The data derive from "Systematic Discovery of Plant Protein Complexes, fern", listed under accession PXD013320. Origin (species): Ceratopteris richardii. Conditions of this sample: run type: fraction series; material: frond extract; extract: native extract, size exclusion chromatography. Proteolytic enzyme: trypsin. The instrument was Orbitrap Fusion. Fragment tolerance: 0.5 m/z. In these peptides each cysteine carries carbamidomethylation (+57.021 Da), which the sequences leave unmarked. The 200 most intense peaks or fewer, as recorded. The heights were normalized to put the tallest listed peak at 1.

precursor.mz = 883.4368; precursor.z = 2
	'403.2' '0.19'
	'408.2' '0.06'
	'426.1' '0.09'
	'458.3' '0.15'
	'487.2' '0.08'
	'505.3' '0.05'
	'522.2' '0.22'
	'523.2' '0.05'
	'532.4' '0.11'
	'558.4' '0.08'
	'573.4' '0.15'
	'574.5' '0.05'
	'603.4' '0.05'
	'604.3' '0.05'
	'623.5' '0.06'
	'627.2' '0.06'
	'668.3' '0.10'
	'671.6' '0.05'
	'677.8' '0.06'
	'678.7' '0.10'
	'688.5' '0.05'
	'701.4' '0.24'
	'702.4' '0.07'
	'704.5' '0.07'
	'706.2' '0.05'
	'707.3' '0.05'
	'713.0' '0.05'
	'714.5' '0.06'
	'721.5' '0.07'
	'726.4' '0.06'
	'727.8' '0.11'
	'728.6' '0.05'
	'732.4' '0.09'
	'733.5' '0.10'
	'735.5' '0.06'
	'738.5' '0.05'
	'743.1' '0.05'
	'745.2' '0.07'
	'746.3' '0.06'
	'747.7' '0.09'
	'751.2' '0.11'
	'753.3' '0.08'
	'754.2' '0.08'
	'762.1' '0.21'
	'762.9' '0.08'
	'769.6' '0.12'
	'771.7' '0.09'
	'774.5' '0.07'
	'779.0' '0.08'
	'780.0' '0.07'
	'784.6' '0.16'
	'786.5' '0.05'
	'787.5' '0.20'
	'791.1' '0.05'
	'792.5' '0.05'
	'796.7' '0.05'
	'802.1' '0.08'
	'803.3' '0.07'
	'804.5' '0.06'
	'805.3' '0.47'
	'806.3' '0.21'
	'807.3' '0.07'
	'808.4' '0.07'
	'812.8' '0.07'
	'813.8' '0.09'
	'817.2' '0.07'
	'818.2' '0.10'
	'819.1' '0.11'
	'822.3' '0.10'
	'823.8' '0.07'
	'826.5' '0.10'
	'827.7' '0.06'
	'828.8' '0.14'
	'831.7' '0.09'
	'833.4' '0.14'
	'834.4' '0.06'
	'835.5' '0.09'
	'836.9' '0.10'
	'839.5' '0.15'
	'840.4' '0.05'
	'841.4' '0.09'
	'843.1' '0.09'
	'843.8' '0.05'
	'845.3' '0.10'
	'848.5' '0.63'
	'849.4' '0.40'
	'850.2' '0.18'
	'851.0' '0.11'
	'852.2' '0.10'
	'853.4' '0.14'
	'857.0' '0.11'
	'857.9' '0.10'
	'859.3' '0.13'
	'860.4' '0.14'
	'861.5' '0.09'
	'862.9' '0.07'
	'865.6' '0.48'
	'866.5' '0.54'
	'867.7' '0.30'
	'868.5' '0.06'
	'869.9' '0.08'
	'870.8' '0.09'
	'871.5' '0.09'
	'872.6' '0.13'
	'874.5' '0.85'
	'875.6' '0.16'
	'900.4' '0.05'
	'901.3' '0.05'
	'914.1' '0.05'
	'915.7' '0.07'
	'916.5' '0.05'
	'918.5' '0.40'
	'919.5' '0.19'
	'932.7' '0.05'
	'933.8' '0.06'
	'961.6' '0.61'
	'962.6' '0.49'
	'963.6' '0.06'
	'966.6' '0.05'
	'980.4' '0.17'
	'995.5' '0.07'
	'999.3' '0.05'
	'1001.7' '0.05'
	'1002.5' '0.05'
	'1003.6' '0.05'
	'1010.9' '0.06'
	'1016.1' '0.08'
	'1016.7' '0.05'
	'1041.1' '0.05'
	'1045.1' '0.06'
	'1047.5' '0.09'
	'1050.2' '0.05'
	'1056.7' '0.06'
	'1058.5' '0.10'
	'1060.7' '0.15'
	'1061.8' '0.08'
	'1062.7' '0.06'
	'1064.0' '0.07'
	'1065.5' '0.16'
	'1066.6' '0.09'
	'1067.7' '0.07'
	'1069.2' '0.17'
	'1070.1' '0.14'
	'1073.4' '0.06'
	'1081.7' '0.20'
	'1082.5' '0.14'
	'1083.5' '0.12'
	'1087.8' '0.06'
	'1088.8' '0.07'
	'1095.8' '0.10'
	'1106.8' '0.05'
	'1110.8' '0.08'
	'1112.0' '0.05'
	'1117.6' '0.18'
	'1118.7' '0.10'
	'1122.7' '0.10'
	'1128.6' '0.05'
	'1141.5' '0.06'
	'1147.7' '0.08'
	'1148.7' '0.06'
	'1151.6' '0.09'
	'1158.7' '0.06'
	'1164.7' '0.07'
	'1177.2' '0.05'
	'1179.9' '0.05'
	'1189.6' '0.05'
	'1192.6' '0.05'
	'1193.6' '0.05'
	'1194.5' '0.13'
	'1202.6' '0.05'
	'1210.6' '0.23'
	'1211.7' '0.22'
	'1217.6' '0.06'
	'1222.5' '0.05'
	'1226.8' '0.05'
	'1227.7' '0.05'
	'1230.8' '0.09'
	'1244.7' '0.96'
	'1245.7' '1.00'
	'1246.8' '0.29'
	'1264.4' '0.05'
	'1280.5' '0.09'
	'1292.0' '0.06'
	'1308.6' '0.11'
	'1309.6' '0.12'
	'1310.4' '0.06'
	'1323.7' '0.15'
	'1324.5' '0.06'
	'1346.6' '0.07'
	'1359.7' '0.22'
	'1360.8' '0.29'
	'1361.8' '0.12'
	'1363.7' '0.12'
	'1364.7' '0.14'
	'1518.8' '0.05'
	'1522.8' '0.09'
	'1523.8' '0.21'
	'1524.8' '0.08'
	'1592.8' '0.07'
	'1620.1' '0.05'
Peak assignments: 458.3 = y4, 573.4 = y5 +D, 701.4 = y6 +Q, 848.5 = y7 +F, 961.6 = y8 +I, 1060.7 = y9 +V, 1147.7 = y10 +S, 1244.7 = y11 +P, 1359.7 = y12 +D, 1522.8 = y13 +Y, 762.1 = y13 2+, 522.2 = b4, 706.2 = b6 +PS, 805.3 = b7 +V, 918.5 = b8 +I, 1065.5 = b9 +F, 1308.6 = b11 +QD, 1518.8 = b13 +PI, 1226.8 = y11-H2O, 505.3 = b4-NH3, 900.4 = b8-H2O, 1047.5 = b9-H2O, 874.5 = precursor-H2O 2+, 523.2 = b4 13C, 702.4 = y6 13C, 806.3 = b7 13C, 849.4 = y7 13C, 919.5 = b8 13C, 1061.8 = y9 13C, 1066.6 = b9 13C, 1148.7 = y10 13C
Ranked matches:
1. DQYDPSVIFQDPITK (firm, 99%)
Matched intensity: 29%
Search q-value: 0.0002
From protein: SOUL heme-binding protein (KP509_37G062400, A0A8T2Q8F0)
Position in protein: 132-146
Residues the ladder does not order: D1-Q2, P12-I13, T14-K15